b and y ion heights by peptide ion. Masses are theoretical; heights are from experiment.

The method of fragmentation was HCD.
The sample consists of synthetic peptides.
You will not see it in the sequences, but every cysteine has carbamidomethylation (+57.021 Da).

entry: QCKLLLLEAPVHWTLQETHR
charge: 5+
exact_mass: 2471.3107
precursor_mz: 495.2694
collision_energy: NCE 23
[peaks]
[175.119, 18] <y1>
[207.116, 61] <y3^2>
[271.638, 15] <y4^2>
[312.178, 45] <y2>
[322.183, 64] <b5^2>
[335.667, 28] <y5^2>
[378.725, 115] <b6^2>
[392.209, 15] <y6^2>
[403.204, 35] <y9^3>
[413.226, 63] <y3>
[435.267, 66] <b7^2>
[442.733, 43] <y7^2>
[468.267, 46] <b12^3>
[468.577, 188] <y11^3>
[492.257, 999] <y12^3>
[499.789, 28] <b8^2>
[530.276, 106] <b4>
[535.271, 241] <y13^3>
[535.773, 60] <y8^2>
[542.268, 139] <y4>
[563.976, 34] <b14^3>
[572.965, 517] <y14^3>
[604.302, 35] <y9^2>
[610.660, 81] <y15^3>
[643.360, 73] <b5>
[644.357, 50] <b16^3>
[670.327, 60] <y5>
[702.363, 195] <y11^2>
[737.881, 187] <y12^2>
[756.444, 50] <b6>
[802.402, 145] <y13^2>
[858.944, 34] <y14^2>
END

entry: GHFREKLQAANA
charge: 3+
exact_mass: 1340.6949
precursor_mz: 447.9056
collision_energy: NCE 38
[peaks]
[195.088, 999] <b2>
[204.098, 145] <y2>
[342.156, 89] <b3>
[378.201, 118] <b6^2>
[434.743, 156] <b7^2>
[498.257, 113] <b4>
[498.772, 160] <b8^2>
[534.291, 243] <b9^2>
[569.809, 58] <b10^2>
[587.315, 20] <y6>
[627.300, 215] <b5>
[755.395, 179] <b6>
[868.479, 85] <b7>
[996.537, 33] <b8>
END

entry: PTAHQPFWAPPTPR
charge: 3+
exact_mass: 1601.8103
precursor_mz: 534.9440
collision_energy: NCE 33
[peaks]
[175.119, 50] <y1>
[199.108, 36] <b2>
[235.640, 52] <y4^2>
[268.135, 91] <b5^2>
[270.145, 24] <b3>
[272.172, 43] <y2>
[284.166, 560] <y5^2>
[316.661, 84] <b6^2>
[373.219, 11] <y3>
[390.195, 97] <b7^2>
[407.204, 68] <b4>
[470.272, 425] <y4>
[483.235, 122] <b8^2>
[486.259, 23] <y8^2>
[518.754, 85] <b9^2>
[535.262, 401] <b5>
[567.325, 999] <y5>
[632.315, 33] <b6>
[638.362, 274] <y6>
[667.344, 13] <y11^2>
[779.383, 180] <b7>
[824.441, 170] <y7>
[965.463, 35] <b8>
[1036.500, 50] <b9>
[1068.562, 36] <y9>
END

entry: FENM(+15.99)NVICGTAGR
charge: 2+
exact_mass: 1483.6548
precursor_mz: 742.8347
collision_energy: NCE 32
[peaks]
[175.119, 65] <y1>
[232.140, 89] <y2>
[277.118, 148] <b2>
[303.178, 102] <y3>
[391.161, 90] <b3>
[404.225, 52] <y4>
[461.247, 275] <y5>
[538.197, 47] <b4>
[604.779, 9] <y11^2>
[621.277, 741] <y6>
[652.240, 31] <b5>
[734.361, 999] <y7>
[751.308, 52] <b6>
[833.430, 270] <y8>
[864.392, 10] <b7>
[947.473, 387] <y9>
[1094.508, 68] <y10>
[1208.551, 79] <y11>
END

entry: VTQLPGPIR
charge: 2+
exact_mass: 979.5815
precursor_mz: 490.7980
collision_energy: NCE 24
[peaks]
[175.119, 12] <y1>
[201.123, 86] <b2>
[270.169, 59] <y5^2>
[288.203, 1] <y2>
[326.711, 6] <y6^2>
[329.182, 228] <b3>
[385.256, 7] <y3>
[390.740, 40] <y7^2>
[441.264, 53] <y8^2>
[442.266, 131] <b4>
[539.330, 999] <y5>
[596.340, 1] <b6>
[652.414, 160] <y6>
[780.473, 147] <y7>
[806.477, 2] <b8>
[881.520, 24] <y8>
END

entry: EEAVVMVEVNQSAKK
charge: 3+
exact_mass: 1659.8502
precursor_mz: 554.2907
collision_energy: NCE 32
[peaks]
[147.113, 110] <y1>
[259.092, 157] <b2>
[275.208, 62] <y2>
[346.245, 66] <y3>
[387.727, 58] <y7^2>
[429.198, 53] <b4>
[433.277, 107] <y4>
[452.248, 144] <y8^2>
[501.783, 513] <y9^2>
[528.266, 49] <b5>
[561.336, 85] <y5>
[567.303, 871] <y10^2>
[616.837, 999] <y11^2>
[659.307, 25] <b6>
[666.371, 172] <y12^2>
[675.378, 408] <y6>
[701.890, 155] <y13^2>
[774.447, 403] <y7>
[903.489, 861] <y8>
[1002.558, 631] <y9>
[1133.598, 258] <y10>
[1232.667, 60] <y11>
END

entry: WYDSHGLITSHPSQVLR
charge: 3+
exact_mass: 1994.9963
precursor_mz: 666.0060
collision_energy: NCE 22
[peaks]
[175.119, 101] <y1>
[350.150, 187] <b2>
[350.211, 251] <y6^2>
[418.741, 82] <y7^2>
[462.257, 28] <y8^2>
[465.177, 70] <b3>
[512.780, 63] <y9^2>
[569.322, 122] <y10^2>
[625.864, 66] <y11^2>
[649.302, 532] <b11^2>
[654.375, 412] <y12^2>
[689.268, 80] <b5>
[699.415, 820] <y6>
[722.905, 216] <y13^2>
[741.344, 33] <b13^2>
[766.421, 239] <y14^2>
[823.934, 999] <y15^2>
[854.908, 40] <b15^2>
[859.373, 77] <b7>
[905.466, 272] <y16^2>
[911.450, 48] <b16^2>
[972.457, 83] <b8>
[1024.553, 42] <y9>
[1137.637, 30] <y10>
[1160.537, 43] <b10>
END

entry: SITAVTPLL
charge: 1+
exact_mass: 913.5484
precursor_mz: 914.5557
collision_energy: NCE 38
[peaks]
[132.102, 12] <y1>
[201.123, 999] <b2>
[245.186, 306] <y2>
[302.171, 611] <b3>
[342.239, 559] <y3>
[373.208, 551] <b4>
[443.286, 184] <y4>
[472.277, 57] <b5>
[573.324, 36] <b6>
[670.377, 5] <b7>
END